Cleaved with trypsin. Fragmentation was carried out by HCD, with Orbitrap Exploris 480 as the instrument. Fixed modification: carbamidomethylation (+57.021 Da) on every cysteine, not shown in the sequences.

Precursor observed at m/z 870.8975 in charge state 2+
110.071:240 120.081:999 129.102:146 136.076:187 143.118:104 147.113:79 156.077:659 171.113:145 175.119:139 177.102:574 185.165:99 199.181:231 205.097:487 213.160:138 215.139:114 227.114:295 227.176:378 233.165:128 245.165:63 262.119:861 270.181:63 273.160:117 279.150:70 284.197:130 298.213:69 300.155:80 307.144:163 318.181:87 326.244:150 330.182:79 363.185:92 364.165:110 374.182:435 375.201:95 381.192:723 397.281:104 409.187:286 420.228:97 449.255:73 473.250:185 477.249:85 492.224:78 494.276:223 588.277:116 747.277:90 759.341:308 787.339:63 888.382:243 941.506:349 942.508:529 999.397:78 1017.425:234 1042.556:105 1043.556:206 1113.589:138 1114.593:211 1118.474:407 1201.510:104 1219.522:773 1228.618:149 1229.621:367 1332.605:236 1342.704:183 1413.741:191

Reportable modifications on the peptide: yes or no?
Negative.

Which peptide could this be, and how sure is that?
GFGFITTEEGNDVFAH (99%)

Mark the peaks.
  120.081 F immonium
  262.119 b3
  1219.522 y11
  381.192 a4
  156.077 y1
  177.102 a2
  205.097 b2
  374.182 y3
  1118.474 y10
  759.341 y7
  227.114 y2
  409.187 b4
  888.382 y8
  110.071 H immonium
  1332.605 y12
  1017.425 y9
  473.250 y4
  588.277 y5
  215.139 internal-IT
  1201.510 y11-H2O
  318.181 internal-GFI

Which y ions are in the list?
y1, y2, y3, y4, y5, y7, y8, y9, y10, y11 and y12.

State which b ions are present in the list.
b2, b3 and b4.